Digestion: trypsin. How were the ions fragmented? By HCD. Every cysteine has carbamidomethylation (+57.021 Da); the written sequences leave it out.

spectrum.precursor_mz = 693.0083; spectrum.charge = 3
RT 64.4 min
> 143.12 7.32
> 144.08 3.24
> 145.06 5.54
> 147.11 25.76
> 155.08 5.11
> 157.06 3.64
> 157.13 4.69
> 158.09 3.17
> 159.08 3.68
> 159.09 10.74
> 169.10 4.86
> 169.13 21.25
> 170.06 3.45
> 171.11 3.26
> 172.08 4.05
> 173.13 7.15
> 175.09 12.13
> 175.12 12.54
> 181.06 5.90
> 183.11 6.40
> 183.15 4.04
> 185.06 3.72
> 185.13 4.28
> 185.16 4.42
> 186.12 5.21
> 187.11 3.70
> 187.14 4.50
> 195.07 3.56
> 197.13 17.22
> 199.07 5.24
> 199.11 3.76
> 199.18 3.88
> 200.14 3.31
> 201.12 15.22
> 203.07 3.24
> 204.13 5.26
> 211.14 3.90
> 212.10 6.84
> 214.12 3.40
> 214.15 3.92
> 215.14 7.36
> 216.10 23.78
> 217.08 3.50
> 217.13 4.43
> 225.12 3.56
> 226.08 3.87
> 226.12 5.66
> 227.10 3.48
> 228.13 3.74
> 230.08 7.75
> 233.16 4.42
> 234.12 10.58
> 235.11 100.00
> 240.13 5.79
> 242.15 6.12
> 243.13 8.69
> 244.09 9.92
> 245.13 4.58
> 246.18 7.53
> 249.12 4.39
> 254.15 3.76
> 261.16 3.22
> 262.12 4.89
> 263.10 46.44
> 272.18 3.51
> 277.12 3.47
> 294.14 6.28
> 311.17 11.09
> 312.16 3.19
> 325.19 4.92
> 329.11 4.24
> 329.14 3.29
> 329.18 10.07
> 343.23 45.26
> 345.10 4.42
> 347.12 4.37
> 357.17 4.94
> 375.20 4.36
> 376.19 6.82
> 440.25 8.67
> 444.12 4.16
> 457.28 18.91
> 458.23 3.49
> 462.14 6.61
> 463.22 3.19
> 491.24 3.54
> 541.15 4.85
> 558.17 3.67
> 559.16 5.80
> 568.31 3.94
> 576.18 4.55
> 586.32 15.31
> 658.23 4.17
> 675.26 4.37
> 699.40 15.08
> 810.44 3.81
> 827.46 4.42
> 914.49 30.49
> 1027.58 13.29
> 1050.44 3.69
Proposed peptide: N[Deamidated]FLSGSDDNVISQIENPVK 90%; or NFLSGSDDN[Deamidated]VISQIENPVK 5%
Positional isomers that this scan does not fully resolve.
Modifications: deamidation on N1
Elemental formula: C89H141N23O34
Precursor error: +0.9 ppm
Intensity explained: 68%
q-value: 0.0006
Observed mass: 2076.003 Da
Stretches of unproven order: N1-F2, G5-V10
Peak annotations (best match): [(145.06, "int SG"), (147.11, "y1"), (169.13, "int PV-CO"), (173.13, "int LS-CO"), (183.11, "int LS-H2O"), (185.06, "int SD-H2O"), (186.12, "int NV-CO"), (197.13, "int PV"), (201.12, "int LS"), (203.07, "int SD"), (212.10, "int NP"), (214.12, "int NV"), (214.15, "int QI-CO"), (215.14, "int IE-CO"), (216.10, "int SQ"), (225.12, "int IE-H2O"), (226.08, "int EN-H2O"), (230.08, "int DN"), (233.16, "int FL-CO"), (235.11, "a2"), (242.15, "int QI"), (243.13, "int IE"), (244.09, "int EN"), (246.18, "y2"), (261.16, "int FL"), (263.10, "b2"), (311.17, "int NPV"), (329.14, "int DNV"), (329.18, "int ISQ"), (343.23, "y3"), (345.10, "int DDN"), (347.12, "int SGSD"), (357.17, "int IEN"), (376.19, "b3"), (440.25, "y4-NH3"), (457.28, "y4"), (463.22, "b4"), (568.31, "y5-H2O"), (586.32, "y5"), (699.40, "y6"), (810.44, "y7-NH3"), (827.46, "y7"), (914.49, "y8"), (1027.58, "y9"), (1050.44, "b10")]